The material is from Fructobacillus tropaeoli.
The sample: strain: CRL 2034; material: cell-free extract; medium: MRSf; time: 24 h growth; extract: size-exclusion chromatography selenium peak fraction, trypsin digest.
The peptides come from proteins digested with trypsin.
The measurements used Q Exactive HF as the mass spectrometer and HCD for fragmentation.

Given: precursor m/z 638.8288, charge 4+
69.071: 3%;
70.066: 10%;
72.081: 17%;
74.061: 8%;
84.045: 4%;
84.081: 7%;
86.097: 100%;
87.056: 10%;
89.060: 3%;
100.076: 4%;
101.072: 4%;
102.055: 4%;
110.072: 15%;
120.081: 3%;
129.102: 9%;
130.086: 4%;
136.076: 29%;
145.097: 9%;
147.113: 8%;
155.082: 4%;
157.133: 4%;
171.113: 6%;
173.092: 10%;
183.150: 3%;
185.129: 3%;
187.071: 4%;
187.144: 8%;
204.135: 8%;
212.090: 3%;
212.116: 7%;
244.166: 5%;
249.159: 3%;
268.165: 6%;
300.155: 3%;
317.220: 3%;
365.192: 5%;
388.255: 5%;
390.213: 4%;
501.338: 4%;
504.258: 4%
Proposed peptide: LNHPDRPVMVGDNYNTDILAGIK (confidence 0.60)
Measured neutral mass: 2551.286 Da
Identified fragments: immonium P 70.066, immonium V 72.081, y1++ 74.061, immonium K-NH3 84.081, immonium L/I 86.097, immonium N 87.056, immonium H 110.072, y1-H2O+ 129.102, y1-NH3+ 130.086, immonium Y 136.076, y1+ 147.113, internal LA-CO 157.133, internal GI 171.113, internal LA 185.129, y3+ 317.220, b3+ 365.192, y4+ 388.255, y5+ 501.338